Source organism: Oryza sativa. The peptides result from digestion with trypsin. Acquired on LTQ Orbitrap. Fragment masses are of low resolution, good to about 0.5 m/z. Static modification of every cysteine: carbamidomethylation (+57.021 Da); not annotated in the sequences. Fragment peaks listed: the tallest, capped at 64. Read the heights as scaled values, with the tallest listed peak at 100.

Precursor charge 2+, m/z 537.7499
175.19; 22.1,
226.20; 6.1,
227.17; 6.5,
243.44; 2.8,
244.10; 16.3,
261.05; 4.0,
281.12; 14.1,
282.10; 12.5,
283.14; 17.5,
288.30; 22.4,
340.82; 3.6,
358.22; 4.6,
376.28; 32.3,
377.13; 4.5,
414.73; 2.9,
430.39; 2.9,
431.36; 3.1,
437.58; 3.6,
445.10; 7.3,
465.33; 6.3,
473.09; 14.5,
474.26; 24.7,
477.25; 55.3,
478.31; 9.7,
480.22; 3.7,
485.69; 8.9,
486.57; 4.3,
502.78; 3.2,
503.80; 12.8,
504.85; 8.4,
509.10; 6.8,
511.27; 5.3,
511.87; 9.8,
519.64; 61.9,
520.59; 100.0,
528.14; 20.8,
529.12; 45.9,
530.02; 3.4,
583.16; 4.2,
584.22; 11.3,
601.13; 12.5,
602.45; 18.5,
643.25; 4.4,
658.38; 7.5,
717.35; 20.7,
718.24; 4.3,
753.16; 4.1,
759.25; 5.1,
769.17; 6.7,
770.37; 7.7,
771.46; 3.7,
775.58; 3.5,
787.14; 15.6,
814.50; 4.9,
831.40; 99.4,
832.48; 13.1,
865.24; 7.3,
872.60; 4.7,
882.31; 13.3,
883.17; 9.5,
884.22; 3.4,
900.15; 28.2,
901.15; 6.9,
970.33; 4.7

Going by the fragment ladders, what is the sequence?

From precursor m/z 537.7499 and charge 2+, the neutral mass comes to 1073.485 Da.

y ladder (C-terminus first), start = water + proton (19.018):
y1 175.19: +156.17 = R
y2 288.30: +113.11 = L/I
y3 474.26: +185.96 = W
y4 602.45: +128.19 = K/Q
y5 717.35: +114.90 = D
y6 831.40: +114.05 = N
Final y -> MH+: 243.09 = a gap that fits D + K/Q, or E + N, or G + W, or R + S (order open)

b series read N-terminus first; origin at a proton (1.007):
b2 244.10: +243.09 = a gap that fits D + K/Q, or E + N, or G + W, or R + S (order open)
b3 358.22: +114.12 = N
b4 473.09: +114.87 = D
b5 601.13: +128.04 = K/Q
b6 787.14: +186.01 = W
b7 900.15: +113.01 = L/I
From the final b ion to the full peptide (MH+, water subtracted): 156.33 = R

Combined: [gap 243.09]ND(K/Q)WLR. These steps give only the mass of each gap. L = Leu or Ile.

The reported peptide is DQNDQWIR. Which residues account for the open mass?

243.09 Da is DQ, whose residues add up to 243.086.
The whole peptide comes to 1073.489 Da, against 1073.485 measured.

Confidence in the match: secure, 99%
Annotated peaks: 831.40 = y(6)+, 529.12 = p-H2O++, 900.15 = b(7)+, 474.26 = y(3)+, 288.30 = y(2)+, 175.19 = y(1)+, 717.35 = y(5)+, 602.45 = y(4)+, 244.10 = b(2)+, 787.14 = b(6)+, 473.09 = b(4)+, 882.31 = b(7)-H2O+, 832.48 = y(6)+ isotope, 601.13 = b(5)+, 584.22 = b(5)-NH3+, 883.17 = b(7)-H2O+ isotope, 770.37 = b(6)-NH3+, 901.15 = b(7)+ isotope, 769.17 = b(6)-H2O+, 227.17 = b(2)-NH3+, 226.20 = b(2)-H2O+, 759.25 = a(6)+, 358.22 = b(3)+, 718.24 = y(5)+ isotope, 583.16 = b(5)-H2O+, 480.22 = y(7)++, 771.46 = b(6)-NH3+ isotope